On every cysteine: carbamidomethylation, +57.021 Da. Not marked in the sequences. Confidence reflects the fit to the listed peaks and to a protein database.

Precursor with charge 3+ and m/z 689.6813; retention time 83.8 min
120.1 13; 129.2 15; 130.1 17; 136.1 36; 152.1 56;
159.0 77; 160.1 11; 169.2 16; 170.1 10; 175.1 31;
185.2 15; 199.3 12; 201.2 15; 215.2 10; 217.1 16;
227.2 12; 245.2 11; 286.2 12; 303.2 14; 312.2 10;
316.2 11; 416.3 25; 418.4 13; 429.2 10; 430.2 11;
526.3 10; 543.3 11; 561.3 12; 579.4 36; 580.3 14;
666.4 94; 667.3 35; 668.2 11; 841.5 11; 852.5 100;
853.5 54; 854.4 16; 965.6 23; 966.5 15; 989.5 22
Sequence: LMDNSLAEDLLWSYLQR
Certainty: 0.99
Formula: C92H143N23O29S
Calculated monoisotopic mass: 2066.0143 Da
Precursor error: +3.8 ppm
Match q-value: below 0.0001
From protein: Uncharacterized protein YcbJ (ycbJ, P0AB04)
Measured neutral mass: 2066.022 Da
Order not fixed by the main ion series: L1-M2, D3-S5, L6-D9
Labelled peaks:
ion	m/z
imm Y	136.1
y2^2	152.1
imm W	159.0
y1	175.1
a2	217.1
b2-18	227.2
b2	245.2
y2-17	286.2
y2	303.2
y3	416.3
b5	561.3
y4	579.4
y4 isotope	580.3
y5	666.4
y5 isotope	667.3
y6	852.5
y6 isotope	853.5
y7	965.6
y7 isotope	966.5
b9	989.5

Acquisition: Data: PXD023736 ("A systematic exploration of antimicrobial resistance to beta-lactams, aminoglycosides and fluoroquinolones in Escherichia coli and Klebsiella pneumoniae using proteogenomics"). This sample is of Escherichia coli origin. enzyme=trypsin. Tandem mass spectra were obtained on Orbitrap Fusion Lumos by means of HCD fragmentation. The fragment scans are low resolution (about ±0.5 m/z).